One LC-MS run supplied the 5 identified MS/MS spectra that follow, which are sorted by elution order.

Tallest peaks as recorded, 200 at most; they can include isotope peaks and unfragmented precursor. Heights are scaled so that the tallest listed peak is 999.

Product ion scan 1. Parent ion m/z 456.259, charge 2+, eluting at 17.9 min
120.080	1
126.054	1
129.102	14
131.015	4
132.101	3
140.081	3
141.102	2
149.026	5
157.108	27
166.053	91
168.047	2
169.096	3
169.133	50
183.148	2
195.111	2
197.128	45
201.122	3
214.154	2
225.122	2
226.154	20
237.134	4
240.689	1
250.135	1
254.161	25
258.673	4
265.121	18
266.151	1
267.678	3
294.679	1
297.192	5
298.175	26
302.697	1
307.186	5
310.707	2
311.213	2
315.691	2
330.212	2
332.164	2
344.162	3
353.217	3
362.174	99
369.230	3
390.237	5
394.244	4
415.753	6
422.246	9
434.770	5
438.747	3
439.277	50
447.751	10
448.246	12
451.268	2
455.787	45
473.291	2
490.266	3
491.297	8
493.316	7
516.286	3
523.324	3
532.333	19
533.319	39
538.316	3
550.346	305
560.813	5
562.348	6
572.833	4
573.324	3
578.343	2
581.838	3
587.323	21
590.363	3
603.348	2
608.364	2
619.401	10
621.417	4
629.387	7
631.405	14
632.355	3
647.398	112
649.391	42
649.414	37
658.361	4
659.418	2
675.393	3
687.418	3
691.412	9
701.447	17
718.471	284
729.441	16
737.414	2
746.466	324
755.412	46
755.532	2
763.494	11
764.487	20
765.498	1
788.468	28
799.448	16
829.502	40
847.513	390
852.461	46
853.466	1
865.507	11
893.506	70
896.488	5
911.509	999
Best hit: RPAPKPVM(+15.99) - 99%
Elemental formula: C40H70N12O10S
Calculated monoisotopic mass: 910.5059 Da
Bond coverage: 7 of 7
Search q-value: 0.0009
Protein's organism: Homo sapiens
Peak labels:
166.053,y1
265.121,y2
362.174,y3
490.266,y4
587.323,y5
658.361,y6
755.412,y7
254.161,b2
550.346,b5
647.398,b6
746.466,b7
201.122,y2-64
298.175,y3-64
344.162,y3-18
523.324,y5-64
691.412,y7-64
237.134,b2-17
307.186,b3-18
532.333,b5-18
533.319,b5-17
629.387,b6-18
315.691,b6-17^2+
729.441,b7-17
619.401,a6
718.471,a7
447.751,precursor-17^2+
911.509,precursor
266.151,int(PAP)
297.192,int(APK)
394.244,int(PAPK)
491.297,int(PAPKP)
590.363,int(PAPKPV)

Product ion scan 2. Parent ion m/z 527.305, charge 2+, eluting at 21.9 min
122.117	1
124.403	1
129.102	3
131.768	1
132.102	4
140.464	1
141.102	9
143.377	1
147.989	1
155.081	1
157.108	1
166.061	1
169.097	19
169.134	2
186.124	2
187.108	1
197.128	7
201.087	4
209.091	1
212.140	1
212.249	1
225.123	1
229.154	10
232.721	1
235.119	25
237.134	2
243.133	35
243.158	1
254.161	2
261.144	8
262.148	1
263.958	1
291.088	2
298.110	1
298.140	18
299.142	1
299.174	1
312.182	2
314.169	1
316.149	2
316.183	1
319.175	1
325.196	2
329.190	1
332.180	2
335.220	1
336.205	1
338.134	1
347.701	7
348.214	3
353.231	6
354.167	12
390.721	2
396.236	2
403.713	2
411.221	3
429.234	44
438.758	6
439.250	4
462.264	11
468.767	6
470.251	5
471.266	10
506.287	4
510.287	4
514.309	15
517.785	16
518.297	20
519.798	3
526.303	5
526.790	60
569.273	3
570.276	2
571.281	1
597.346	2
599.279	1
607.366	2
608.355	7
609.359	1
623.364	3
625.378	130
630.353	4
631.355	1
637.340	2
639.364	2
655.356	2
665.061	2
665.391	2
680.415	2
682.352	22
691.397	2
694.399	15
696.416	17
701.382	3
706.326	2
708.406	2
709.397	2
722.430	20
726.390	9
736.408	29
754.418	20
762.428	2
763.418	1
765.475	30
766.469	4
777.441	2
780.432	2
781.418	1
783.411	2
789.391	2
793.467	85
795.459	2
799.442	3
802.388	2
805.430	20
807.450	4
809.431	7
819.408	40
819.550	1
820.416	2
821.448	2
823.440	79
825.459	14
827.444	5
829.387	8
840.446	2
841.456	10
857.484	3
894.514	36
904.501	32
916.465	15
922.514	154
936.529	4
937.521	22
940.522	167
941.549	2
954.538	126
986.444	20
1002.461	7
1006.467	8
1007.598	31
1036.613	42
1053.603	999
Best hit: VPRSGKPAEL - 99%
Elemental formula: C46H80N14O14
Calculated monoisotopic mass: 1052.5978 Da
Bond coverage: 7 of 9
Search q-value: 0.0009
Protein's organism: Homo sapiens
Peak labels:
132.102,y1
261.144,y2
332.180,y3
429.234,y4
701.382,y7
857.484,y8
954.538,y9
197.128,b2
353.231,b3
625.378,b6
722.430,b7
793.467,b8
922.514,b9
243.133,y2-18
314.169,y3-18
411.221,y4-18
936.529,y9-18
468.767,y9-18^2+
335.220,b3-18
336.205,b3-17
607.366,b6-18
608.355,b6-17
904.501,b9-18
169.134,a2
765.475,a8
894.514,a9
518.297,precursor-18^2+
1053.603,precursor
298.140,int(PAE)
623.364,int(PRSGKP)
262.148,y2 13C
299.142,int(PAE) 13C
609.359,b6-17 13C

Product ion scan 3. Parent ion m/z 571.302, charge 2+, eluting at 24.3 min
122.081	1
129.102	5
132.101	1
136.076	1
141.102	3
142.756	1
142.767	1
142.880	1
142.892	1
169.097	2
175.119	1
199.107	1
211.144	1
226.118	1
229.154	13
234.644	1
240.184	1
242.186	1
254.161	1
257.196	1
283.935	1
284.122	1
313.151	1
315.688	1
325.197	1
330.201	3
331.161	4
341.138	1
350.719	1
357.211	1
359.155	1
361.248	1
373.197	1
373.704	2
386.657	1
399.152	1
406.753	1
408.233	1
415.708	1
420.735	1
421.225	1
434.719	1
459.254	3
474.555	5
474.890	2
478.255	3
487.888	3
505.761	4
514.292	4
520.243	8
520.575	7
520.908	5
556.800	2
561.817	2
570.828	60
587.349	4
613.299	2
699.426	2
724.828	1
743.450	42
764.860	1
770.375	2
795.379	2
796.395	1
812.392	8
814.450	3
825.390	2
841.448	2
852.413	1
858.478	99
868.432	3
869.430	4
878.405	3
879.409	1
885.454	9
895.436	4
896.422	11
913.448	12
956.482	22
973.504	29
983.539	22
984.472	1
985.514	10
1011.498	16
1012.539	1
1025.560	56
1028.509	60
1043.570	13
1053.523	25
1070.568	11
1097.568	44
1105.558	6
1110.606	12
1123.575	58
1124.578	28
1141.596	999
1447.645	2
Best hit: APDDRTRTPL - 99%
Elemental formula: C47H80N16O17
Calculated monoisotopic mass: 1140.5887 Da
Bond coverage: 7 of 9
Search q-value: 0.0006
Protein's organism: Homo sapiens
Peak labels:
132.101,y1
229.154,y2
330.201,y3
587.349,y5
743.450,y6
858.478,y7
973.504,y8
169.097,b2
284.122,b3
399.152,b4
812.392,b7
913.448,b8
211.144,y2-18
841.448,y7-17
420.735,y7-18^2+
421.225,y7-17^2+
956.482,y8-17
478.255,y8-18^2+
1053.523,y9-17
795.379,b7-17
895.436,b8-18
896.422,b8-17
141.102,a2
885.454,a8
1141.596,precursor

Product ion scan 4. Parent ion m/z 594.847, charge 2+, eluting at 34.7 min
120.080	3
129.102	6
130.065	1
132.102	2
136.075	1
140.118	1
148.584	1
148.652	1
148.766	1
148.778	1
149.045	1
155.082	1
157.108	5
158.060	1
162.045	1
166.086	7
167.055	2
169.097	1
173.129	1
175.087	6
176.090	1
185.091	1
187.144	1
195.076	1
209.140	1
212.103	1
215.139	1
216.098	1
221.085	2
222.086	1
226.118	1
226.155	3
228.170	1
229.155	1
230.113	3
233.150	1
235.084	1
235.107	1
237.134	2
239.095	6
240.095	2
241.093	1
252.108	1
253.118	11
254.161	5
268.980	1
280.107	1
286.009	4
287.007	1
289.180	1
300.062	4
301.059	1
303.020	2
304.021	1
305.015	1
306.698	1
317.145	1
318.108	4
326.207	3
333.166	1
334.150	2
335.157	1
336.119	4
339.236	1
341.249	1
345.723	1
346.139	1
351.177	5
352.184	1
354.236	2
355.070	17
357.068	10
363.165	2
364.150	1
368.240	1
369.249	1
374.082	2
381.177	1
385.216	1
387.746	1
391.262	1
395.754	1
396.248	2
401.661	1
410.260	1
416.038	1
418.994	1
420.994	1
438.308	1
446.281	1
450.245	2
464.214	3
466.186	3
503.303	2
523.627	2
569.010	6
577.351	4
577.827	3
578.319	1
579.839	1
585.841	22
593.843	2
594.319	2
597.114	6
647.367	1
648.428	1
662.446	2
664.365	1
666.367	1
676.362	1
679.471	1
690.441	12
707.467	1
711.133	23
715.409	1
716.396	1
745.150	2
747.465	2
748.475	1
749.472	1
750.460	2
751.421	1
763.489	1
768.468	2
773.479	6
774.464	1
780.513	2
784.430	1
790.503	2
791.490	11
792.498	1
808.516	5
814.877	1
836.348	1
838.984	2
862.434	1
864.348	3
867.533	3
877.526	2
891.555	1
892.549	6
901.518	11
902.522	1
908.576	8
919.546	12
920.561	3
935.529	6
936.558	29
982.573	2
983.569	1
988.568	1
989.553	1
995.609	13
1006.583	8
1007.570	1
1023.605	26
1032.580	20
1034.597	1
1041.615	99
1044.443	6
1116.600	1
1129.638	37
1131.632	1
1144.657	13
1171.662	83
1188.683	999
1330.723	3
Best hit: RPRIALTQSF - 90%
Elemental formula: C53H89N17O14
Calculated monoisotopic mass: 1187.6775 Da
Bond coverage: 7 of 9
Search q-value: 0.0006
Peak labels:
166.086,y1
253.118,y2
381.177,y3
935.529,y8
1032.580,y9
254.161,b2
410.260,b3
707.467,b6
354.236,b6^2+
808.516,b7
936.558,b8
1023.605,b9
235.107,y2-18
363.165,y3-18
364.150,y3-17
464.214,y4-18
237.134,b2-17
577.351,b5-17
289.180,b5-17^2+
690.441,b6-17
345.723,b6-17^2+
790.503,b7-18
791.490,b7-17
395.754,b7-18^2+
396.248,b7-17^2+
919.546,b8-17
1006.583,b9-17
503.303,b9-18^2+
679.471,a6
908.576,a8
995.609,a9
585.841,precursor-18^2+
1188.683,precursor
120.080,imm(F)
792.498,b7-17 13C

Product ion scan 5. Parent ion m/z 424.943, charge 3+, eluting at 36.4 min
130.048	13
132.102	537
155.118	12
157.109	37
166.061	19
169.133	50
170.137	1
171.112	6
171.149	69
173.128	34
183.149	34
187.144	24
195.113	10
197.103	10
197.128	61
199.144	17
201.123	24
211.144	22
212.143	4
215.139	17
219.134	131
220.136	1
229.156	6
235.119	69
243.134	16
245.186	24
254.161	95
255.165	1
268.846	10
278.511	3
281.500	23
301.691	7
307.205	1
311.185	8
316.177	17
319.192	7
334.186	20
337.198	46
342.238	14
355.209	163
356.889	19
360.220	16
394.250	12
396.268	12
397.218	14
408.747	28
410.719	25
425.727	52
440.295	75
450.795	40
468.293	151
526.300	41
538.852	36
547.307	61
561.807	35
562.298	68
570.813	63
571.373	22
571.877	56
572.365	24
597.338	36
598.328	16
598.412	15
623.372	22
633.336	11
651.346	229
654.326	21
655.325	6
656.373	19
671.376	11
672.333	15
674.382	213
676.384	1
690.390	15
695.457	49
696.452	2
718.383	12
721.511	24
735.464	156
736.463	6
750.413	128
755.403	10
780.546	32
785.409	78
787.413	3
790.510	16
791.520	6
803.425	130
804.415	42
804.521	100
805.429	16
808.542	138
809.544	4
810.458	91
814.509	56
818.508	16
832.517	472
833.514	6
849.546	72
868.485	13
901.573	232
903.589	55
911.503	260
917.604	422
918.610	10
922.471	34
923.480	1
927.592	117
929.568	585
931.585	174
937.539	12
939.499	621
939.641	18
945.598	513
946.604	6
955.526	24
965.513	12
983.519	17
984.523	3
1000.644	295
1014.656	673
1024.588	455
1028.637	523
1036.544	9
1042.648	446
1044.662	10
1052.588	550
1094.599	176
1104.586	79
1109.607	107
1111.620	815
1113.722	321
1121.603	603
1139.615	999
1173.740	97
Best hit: VPHSKRLLPLL - 90%
Elemental formula: C60H105N17O13
Calculated monoisotopic mass: 1271.8078 Da
Bond coverage: 7 of 10
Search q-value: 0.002
Protein's organism: Homo sapiens
Peak labels:
132.102,y1
245.186,y2
342.238,y3
939.641,y8
538.852,y9^2+
1173.740,y10
197.128,b2
334.186,b3
818.508,b7
931.585,b8
1028.637,b9
571.373,b10^2+
316.177,b3-18
169.133,a2
790.510,a7
903.589,a8
1000.644,a9
170.137,a2 13C
791.520,a7 13C
Probably mixed in: RPTLEGRELSL/3 at m/z 424.24, with y2 219.134, b2 254.161, b3 355.209, b4 468.293, b5 597.338, y6 674.382, y7 803.425, b7 810.458, b8 939.499, b9 1052.588, b10 1139.615

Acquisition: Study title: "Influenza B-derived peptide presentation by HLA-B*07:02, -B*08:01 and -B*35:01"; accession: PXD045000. Source species: Homo sapiens. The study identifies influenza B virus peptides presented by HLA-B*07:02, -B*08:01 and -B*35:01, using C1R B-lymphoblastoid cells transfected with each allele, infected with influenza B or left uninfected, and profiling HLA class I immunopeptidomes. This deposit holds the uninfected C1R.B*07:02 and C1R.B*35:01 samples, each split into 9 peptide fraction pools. Recorded for this sample: strain: C1R.B*07:02; material: B-lymphoblastoid cells; genotype: transfected with HLA-B*07:02; treatment: uninfected; extract: HLA class I peptides immunopurified with W6/32 antibody; fraction: pool 8. Measurement was carried out with no protease digestion. Data were collected on Q Exactive.